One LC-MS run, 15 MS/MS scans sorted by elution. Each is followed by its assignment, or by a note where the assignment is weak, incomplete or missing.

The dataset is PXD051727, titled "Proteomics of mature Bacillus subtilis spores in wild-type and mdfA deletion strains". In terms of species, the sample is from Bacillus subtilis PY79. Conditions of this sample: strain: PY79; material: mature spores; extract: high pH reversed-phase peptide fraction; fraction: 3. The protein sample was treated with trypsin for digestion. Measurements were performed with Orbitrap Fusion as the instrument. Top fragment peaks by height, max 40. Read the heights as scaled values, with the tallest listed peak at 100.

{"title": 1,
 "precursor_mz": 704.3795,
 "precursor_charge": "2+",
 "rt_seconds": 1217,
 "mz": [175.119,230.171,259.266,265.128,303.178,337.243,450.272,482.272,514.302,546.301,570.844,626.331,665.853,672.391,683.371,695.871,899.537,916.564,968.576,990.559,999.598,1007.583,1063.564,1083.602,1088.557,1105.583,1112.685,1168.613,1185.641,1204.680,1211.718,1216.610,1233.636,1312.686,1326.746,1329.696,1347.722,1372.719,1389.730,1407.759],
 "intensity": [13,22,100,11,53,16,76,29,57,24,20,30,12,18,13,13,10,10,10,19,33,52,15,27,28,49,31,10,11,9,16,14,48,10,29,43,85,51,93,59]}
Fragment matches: {"175.119": "y1+ +R", "303.178": "y2+ +Q", "990.559": "b7+", "1105.583": "b8+ +D", "1233.636": "b9+ +Q", "1088.557": "b8-NH3+", "1216.610": "b9-NH3+", "695.871": "p-NH3++", "1407.759": "p+", "230.171": "whole tag"}
Suggested sequence: (+229.16)-SVIGRPEDQR plus a sodium ion in place of a proton (+21.982 Da), site not determined (prob. 40%)

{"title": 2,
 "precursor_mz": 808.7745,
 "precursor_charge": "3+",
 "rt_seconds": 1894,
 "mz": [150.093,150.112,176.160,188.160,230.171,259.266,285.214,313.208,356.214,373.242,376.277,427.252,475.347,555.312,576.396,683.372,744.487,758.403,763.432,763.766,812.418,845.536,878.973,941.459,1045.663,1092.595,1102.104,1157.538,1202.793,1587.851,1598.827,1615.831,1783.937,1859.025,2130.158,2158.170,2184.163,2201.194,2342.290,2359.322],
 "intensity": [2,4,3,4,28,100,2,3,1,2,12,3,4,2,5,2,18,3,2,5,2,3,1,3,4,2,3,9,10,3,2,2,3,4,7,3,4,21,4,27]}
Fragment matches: {"376.277": "y1+ +K(+229.16)", "475.347": "y2+ +V", "576.396": "y3+ +T", "744.487": "y5+ +PA", "845.536": "y6+ +T", "1202.793": "y7+ +K(+229.16)", "427.252": "b2-CH4SO+", "555.312": "b3-CH4SO+", "683.372": "b4-CH4SO+", "812.418": "b5-CH4SO+", "941.459": "b6-CH4SO+", "1157.538": "b8-CH4SO+", "1783.937": "b12-CH4SO+", "230.171": "whole tag"}
Suggested sequence: (+229.16)-M(+15.99)NQQEETDK(+229.16)TPATVK(+229.16) selected as M+1 (prob. 85%)

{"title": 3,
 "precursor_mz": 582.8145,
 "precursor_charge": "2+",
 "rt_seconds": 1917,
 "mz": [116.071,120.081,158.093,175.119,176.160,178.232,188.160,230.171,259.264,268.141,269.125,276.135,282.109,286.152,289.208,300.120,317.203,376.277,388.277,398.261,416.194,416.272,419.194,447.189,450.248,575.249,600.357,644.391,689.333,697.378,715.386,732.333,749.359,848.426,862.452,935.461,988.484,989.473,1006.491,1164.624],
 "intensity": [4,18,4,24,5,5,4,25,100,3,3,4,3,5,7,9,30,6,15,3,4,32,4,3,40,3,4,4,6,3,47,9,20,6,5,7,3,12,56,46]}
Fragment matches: {"175.119": "y1+ +R", "450.248": "y3+ +FQ", "749.359": "y6+ +PSD", "848.426": "y7+ +V", "317.203": "b1+ +(+229.16)-S", "416.272": "b2+ +V", "600.357": "b4+ +PS", "715.386": "b5+ +D", "862.452": "b6+ +F", "158.093": "y1-NH3+", "286.152": "y2-NH3+", "732.333": "y6-NH3+", "398.261": "b2-H2O+", "697.378": "b5-H2O+", "289.208": "a1+", "388.277": "a2+", "1164.624": "p+", "276.135": "internal-FQ", "282.109": "internal-PSD-H2O", "300.120": "internal-PSD", "447.189": "internal-PSDF", "575.249": "internal-PSDFQ", "120.081": "imm F", "230.171": "whole tag"}
Suggested sequence: (+229.16)-SVPSDFQR (prob. 99%)

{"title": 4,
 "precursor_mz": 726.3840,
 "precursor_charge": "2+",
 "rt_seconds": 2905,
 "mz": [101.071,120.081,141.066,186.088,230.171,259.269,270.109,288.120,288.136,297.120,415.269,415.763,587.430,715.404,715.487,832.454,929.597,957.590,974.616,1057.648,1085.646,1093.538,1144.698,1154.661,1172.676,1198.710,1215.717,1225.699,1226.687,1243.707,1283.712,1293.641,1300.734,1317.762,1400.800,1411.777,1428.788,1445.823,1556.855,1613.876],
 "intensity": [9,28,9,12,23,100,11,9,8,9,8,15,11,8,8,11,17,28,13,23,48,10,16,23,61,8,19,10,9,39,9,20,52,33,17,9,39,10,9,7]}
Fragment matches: {"832.454": "y8+", "1093.538": "b8+", "101.071": "imm Q", "120.081": "imm F", "230.171": "whole tag"}
Suggested sequence: (+229.16)-QFN(+0.98)TTAAELAR (prob. 25%) / (+229.16)-Q(+0.98)FNTTAAELAR (prob. 5%)
These differ only in where the modification sits.

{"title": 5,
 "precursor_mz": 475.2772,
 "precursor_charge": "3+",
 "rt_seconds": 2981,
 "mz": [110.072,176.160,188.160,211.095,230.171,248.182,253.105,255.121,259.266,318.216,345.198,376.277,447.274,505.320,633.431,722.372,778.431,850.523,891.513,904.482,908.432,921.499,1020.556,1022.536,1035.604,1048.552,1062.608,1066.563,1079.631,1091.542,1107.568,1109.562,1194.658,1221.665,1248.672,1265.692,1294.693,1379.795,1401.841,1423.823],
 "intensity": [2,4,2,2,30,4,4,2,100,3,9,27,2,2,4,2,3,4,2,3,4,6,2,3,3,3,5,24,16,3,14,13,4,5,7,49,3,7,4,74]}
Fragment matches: -
Suggested sequence: none found

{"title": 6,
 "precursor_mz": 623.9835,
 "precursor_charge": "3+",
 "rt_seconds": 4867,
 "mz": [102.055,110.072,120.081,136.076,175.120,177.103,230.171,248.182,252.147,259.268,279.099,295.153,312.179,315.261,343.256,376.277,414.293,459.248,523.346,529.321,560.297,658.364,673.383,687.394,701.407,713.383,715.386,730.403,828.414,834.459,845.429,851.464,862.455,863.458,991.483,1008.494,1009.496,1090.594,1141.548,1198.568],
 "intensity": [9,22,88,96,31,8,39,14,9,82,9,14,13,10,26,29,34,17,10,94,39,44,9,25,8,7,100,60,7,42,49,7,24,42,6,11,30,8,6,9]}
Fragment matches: {"175.120": "y1+ +R", "312.179": "y2+ +H", "459.248": "y3+ +F", "560.297": "y4+ +T", "673.383": "y5+ +L", "730.403": "y6+ +G", "845.429": "y7+ +D", "1008.494": "y8+ +Y", "343.256": "b1+ +(+229.16)-L", "414.293": "b2+ +A", "529.321": "b3+ +N(+0.98)", "658.364": "b4+ +E", "715.386": "b5+ +G", "862.455": "b6+ +F", "295.153": "y2-NH3+", "713.383": "y6-NH3+", "315.261": "a1+", "687.394": "a5+", "834.459": "a6+", "279.099": "internal-YD", "102.055": "imm E", "110.072": "imm H", "120.081": "imm F", "136.076": "imm Y", "230.171": "whole tag"}
Suggested sequence: (+229.16)-LAN(+0.98)EGFYDGLTFHR (prob. 99%)

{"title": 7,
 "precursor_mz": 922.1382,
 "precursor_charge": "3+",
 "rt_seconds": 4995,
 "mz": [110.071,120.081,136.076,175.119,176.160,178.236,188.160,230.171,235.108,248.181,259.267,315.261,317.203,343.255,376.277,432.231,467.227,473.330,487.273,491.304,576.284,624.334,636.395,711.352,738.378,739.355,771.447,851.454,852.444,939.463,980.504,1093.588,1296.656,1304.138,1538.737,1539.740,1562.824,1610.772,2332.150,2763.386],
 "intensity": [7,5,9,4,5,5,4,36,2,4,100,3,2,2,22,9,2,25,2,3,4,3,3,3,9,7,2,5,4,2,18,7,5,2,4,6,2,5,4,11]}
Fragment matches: {"376.277": "y1+ +K(+229.16)", "473.330": "y2+ +P", "636.395": "y3+ +Y", "487.273": "b2+ +(+229.16)-EQ", "624.334": "b3+ +H", "738.378": "b4+ +N", "851.454": "b5+ +L", "980.504": "b6+ +E", "1093.588": "b7+ +I", "110.071": "imm H", "136.076": "imm Y", "230.171": "whole tag"}
Suggested sequence: (+229.16)-EQHNLEISDQ(+0.98)DAVAYALYPK(+229.16) selected as M+1 (prob. 50%)

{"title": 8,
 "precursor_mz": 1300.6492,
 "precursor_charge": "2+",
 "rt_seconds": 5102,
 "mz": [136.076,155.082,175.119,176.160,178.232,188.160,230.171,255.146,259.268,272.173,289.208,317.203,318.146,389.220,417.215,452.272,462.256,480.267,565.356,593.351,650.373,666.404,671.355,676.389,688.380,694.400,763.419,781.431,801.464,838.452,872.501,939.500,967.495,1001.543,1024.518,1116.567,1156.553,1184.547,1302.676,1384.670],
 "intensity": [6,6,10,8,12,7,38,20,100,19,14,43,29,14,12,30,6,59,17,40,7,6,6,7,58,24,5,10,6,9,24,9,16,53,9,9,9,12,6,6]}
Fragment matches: {"175.119": "y1+ +R", "272.173": "y2+ +P", "688.380": "y6+", "801.464": "y7+ +I", "872.501": "y8+ +A", "1001.543": "y9+ +E", "1116.567": "y10+ +D", "1302.676": "y12+ +SV", "317.203": "b1+ +(+229.16)-S", "480.267": "b2+ +Y", "593.351": "b3+ +L", "694.400": "b4+ +T", "781.431": "b5+ +S", "838.452": "b6+ +G", "967.495": "b7+ +E", "1024.518": "b8+ +G", "1184.547": "b9+ +C(+57.02)", "1384.670": "b11+ +LS", "255.146": "y2-NH3+", "671.355": "y6-NH3+", "462.256": "b2-H2O+", "676.389": "b4-H2O+", "763.419": "b5-H2O+", "289.208": "a1+", "452.272": "a2+", "565.356": "a3+", "666.404": "a4+", "939.500": "a7+", "1156.553": "a9+", "155.082": "internal-PG", "318.146": "internal-PGY", "417.215": "internal-PGYV", "136.076": "imm Y", "230.171": "whole tag"}
Suggested sequence: (+229.16)-SYLTSGEGC(+57.02)LSVDEAIPGYVPR selected as M+1 (prob. 99%)

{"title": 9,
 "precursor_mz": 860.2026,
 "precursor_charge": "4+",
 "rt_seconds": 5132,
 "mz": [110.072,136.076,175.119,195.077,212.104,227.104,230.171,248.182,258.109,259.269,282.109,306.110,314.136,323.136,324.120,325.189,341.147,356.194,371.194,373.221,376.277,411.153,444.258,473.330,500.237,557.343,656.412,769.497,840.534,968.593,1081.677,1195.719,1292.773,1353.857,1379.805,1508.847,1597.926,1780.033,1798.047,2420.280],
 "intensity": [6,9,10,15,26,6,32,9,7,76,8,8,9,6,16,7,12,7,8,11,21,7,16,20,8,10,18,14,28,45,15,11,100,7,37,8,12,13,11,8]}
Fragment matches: {"175.119": "y1+ +R", "1353.857": "b9+", "1597.926": "b11+ +ED", "1798.047": "b13+ +VT", "1780.033": "b13-H2O+", "230.171": "whole tag"}
Suggested sequence: (+229.16)-VILTAPGK(+229.16)N(+0.98)EDVTIVM(+15.99)GVNEDQFDAER selected as M+2 (prob. 50%)

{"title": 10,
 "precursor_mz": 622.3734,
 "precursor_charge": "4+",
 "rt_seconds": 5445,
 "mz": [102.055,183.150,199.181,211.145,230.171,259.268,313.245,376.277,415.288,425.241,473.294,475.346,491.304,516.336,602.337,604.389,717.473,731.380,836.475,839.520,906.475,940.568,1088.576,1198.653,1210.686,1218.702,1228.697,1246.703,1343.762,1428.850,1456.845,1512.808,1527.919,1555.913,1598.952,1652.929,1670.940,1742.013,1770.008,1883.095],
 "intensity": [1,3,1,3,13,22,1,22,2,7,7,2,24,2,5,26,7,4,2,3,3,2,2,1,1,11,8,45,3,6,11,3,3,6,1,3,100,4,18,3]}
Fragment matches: {"376.277": "y1+ +K(+229.16)", "491.304": "y2+ +D", "604.389": "y3+ +L", "717.473": "y4+ +I", "473.294": "b2+ +K(+229.16)D", "602.337": "b3+ +E", "731.380": "b4+ +E", "1246.703": "b7+ +TGK(+229.16)", "1343.762": "b8+ +P", "1456.845": "b9+ +L", "1555.913": "b10+ +V", "1670.940": "b11+ +D", "1770.008": "b12+ +V", "1883.095": "b13+ +I", "1228.697": "b7-H2O+", "1652.929": "b11-H2O+", "1428.850": "a9+", "1527.919": "a10+", "1742.013": "a12+", "183.150": "internal-PL-CO", "211.145": "internal-PL", "415.288": "internal-GK(+229.16)", "425.241": "internal-PLVD", "516.336": "internal-TGK(+229.16)", "102.055": "imm E", "230.171": "whole tag"}
Suggested sequence: K(+229.16)DEETGK(+229.16)PLVDVILDK(+229.16) (prob. 95%)

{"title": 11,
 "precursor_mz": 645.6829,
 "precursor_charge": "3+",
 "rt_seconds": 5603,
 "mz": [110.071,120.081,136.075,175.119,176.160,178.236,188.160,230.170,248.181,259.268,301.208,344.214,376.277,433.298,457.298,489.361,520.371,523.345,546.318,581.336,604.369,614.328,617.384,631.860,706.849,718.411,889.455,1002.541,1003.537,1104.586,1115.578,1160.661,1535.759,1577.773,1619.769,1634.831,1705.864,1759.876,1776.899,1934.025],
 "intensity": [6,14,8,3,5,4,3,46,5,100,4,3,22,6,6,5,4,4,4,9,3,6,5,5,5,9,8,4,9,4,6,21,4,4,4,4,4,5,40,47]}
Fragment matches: {"376.277": "y1+ +K(+229.16)", "523.345": "y2+ +F", "1535.759": "y11+", "1634.831": "y12+ +V", "301.208": "b1+ +(+229.16)-A", "1160.661": "b9+", "120.081": "imm F", "230.170": "whole tag"}
Suggested sequence: (+229.16)-AVSFGEVLQDDFK(+229.16) with a sodium ion in place of a proton (+21.982 Da); the site is not settled (prob. 90%)

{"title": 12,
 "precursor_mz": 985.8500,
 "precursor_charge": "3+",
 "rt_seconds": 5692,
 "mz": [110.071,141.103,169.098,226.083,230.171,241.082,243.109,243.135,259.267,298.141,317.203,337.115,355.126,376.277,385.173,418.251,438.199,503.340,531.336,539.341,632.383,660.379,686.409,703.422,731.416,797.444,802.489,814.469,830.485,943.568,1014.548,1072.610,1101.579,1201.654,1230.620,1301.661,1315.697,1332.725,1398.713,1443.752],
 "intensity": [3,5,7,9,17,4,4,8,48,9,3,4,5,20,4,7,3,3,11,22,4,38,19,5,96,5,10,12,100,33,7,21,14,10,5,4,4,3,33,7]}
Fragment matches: {"376.277": "y1+ +K(+229.16)", "539.341": "y2+ +Y", "686.409": "y3+ +F", "814.469": "y4+ +Q", "1014.548": "y6+ +AE", "1101.579": "y7+ +S", "1230.620": "y8+ +E", "1301.661": "y9+ +A", "1398.713": "y10+ +P", "317.203": "b1+ +(+229.16)-S", "418.251": "b2+ +T", "531.336": "b3+ +I", "660.379": "b4+ +E", "731.416": "b5+ +A", "830.485": "b6+ +V", "943.568": "b7+ +L", "1072.610": "b8+ +E", "1201.654": "b9+ +E", "1315.697": "b10+ +N", "1443.752": "b11+ +Q", "797.444": "y4-NH3+", "503.340": "a3+", "632.383": "a4+", "703.422": "a5+", "802.489": "a6+", "141.103": "internal-PA-CO", "169.098": "internal-PA", "243.109": "internal-NQ", "243.135": "internal-IE", "298.141": "internal-PAE", "385.173": "internal-PAES", "230.171": "whole tag"}
Suggested sequence: (+229.16)-STIEAVLEENQLPAESAEQFYK(+229.16) selected as M+1 (prob. 99%)

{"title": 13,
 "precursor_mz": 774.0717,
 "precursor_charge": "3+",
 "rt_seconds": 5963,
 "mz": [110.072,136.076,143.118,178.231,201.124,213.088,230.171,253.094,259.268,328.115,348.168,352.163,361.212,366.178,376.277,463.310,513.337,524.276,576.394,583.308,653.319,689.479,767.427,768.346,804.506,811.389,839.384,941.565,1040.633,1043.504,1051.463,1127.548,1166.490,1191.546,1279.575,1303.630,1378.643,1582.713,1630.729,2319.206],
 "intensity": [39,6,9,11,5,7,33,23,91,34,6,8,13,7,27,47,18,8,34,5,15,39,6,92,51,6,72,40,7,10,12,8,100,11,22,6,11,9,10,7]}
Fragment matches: {"376.277": "y1+ +K(+229.16)", "463.310": "y2+ +S", "576.394": "y3+ +L", "689.479": "y4+ +L", "804.506": "y5+ +D", "941.565": "y6+ +H", "1040.633": "y7+ +V", "361.212": "b1+ +(+229.16)-M", "524.276": "b2+ +Y", "653.319": "b3+ +E", "768.346": "b4+ +D", "839.384": "b5+ +A", "1051.463": "b7+ +PD", "1166.490": "b8+ +D", "1279.575": "b9+ +I", "1378.643": "b10+ +V", "1630.729": "b12+ +HD", "767.427": "y12-H2O++", "811.389": "a5+", "2319.206": "p+", "201.124": "internal-LS", "213.088": "internal-PD", "253.094": "internal-HD", "328.115": "internal-PDD", "352.163": "internal-VHD", "366.178": "internal-HDL", "110.072": "imm H", "136.076": "imm Y", "230.171": "whole tag"}
Suggested sequence: (+229.16)-MYEDAPDDIVHDLLSK(+229.16) selected as M+1 (prob. 99%)

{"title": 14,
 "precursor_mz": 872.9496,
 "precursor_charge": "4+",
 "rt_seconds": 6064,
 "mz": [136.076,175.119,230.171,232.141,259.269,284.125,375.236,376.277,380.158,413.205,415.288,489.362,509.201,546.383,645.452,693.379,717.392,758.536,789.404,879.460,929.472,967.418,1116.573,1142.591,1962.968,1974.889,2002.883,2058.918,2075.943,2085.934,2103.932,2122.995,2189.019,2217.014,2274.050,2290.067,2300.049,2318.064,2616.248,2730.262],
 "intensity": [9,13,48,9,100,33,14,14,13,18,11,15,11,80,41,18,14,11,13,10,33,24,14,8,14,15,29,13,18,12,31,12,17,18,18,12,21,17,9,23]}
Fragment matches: {"175.119": "y1+ +R", "232.141": "y2+ +G", "789.404": "b5+", "1116.573": "b8+ +VLD", "136.076": "imm Y", "230.171": "whole tag"}
Suggested sequence: (+229.16)-MIEEGVLDDIDYLYGVHVRPIQETQNGR (prob. 40%) / (+229.16)-MIEEGVLDDINYLYGVHVRPIQETQN(+0.98)GR (prob. 10%)

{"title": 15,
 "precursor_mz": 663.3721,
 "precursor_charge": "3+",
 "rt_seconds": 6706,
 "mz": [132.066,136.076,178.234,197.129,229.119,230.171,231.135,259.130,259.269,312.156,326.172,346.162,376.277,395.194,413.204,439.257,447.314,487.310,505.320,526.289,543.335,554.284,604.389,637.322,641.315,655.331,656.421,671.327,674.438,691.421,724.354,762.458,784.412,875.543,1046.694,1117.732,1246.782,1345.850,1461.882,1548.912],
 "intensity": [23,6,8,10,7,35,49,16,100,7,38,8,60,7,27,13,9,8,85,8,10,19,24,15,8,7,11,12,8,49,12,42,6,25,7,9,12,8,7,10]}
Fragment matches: -
Suggested sequence: no confident match